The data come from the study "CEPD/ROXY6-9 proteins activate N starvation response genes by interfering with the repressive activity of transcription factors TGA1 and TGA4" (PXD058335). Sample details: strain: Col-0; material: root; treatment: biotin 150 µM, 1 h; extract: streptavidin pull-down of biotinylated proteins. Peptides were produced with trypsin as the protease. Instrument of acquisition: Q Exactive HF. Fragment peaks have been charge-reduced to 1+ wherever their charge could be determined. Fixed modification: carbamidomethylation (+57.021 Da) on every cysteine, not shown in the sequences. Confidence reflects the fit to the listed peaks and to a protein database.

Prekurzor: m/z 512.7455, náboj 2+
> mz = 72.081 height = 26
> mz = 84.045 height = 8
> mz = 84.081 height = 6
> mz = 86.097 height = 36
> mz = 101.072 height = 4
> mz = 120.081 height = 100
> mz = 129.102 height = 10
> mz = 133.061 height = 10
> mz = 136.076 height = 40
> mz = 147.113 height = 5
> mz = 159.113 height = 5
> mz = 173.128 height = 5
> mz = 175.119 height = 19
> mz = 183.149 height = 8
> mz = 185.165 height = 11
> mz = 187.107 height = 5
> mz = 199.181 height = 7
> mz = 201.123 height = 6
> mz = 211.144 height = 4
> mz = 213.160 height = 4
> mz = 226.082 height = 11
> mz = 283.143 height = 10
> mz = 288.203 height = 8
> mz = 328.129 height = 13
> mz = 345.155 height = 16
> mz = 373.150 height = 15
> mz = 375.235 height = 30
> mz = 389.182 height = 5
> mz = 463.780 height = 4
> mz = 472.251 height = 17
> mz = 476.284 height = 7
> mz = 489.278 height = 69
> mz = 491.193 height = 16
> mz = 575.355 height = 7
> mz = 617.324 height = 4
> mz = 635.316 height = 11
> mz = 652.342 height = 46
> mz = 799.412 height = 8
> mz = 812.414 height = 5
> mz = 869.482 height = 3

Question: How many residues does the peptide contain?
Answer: A total of 8 residues.

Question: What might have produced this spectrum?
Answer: [-17.0265]-QNFYNSLR (confidence 99%)

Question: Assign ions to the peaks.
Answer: [(175.119, "y1"), (288.203, "y2"), (375.235, "y3"), (489.278, "y4"), (652.342, "y5"), (799.412, "y6"), (226.082, "b2"), (373.150, "b3"), (472.251, "y4-NH3"), (635.316, "y5-NH3"), (84.045, "a1"), (345.155, "a3"), (173.128, "int SL-CO"), (201.123, "int SL"), (86.097, "imm. L/I"), (101.072, "imm. Q"), (120.081, "imm. F"), (136.076, "imm. Y")]

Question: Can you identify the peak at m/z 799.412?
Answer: m/z 799.412 is identified as y6, representing the last 6 residues (FYNSLR), charge 1+.

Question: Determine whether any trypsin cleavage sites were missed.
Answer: The peptide contains none.

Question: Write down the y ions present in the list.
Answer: y1, y2, y3, y4, y5 and y6.

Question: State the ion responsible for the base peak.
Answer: The peak at m/z 120.081 belongs to imm. F, i.e. the immonium ion of phenylalanine.